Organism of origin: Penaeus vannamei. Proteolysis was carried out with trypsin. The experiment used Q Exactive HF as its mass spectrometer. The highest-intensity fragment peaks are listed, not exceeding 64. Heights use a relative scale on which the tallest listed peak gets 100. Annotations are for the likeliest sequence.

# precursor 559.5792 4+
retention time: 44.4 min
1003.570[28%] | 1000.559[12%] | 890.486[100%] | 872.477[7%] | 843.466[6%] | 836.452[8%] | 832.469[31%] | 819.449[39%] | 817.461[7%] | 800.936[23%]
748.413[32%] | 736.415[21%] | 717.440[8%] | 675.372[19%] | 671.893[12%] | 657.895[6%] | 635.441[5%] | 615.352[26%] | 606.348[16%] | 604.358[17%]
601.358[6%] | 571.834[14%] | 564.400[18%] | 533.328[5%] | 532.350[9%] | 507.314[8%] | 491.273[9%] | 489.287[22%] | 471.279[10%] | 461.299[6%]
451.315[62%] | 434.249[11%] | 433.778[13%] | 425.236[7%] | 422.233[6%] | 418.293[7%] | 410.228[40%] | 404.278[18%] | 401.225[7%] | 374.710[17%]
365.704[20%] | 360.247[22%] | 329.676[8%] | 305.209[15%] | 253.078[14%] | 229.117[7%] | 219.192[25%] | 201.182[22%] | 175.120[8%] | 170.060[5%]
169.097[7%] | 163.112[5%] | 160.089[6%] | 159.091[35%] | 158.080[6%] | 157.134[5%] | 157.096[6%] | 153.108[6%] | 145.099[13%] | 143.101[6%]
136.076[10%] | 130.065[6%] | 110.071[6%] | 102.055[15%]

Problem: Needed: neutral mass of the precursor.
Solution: From (m/z − 1.00728) × 4 we get 2234.288 Da.

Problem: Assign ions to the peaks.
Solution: 451.315 y1, 615.352 b5 2+, 800.936 b8 2+, 736.415 b7 2+, 564.400 y2, 606.348 b5-H2O 2+, 102.055 Imm-E, 571.834 b4 2+, 433.778 b2 2+, 671.893 b6 2+, 434.249 b1, 507.314 b3 2+, 836.452 b9 2+, 601.358 y10 3+, 635.441 y3

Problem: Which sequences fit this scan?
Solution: (itraq8)-EK(itraq8)FESIEEALK(itraq8) 0.99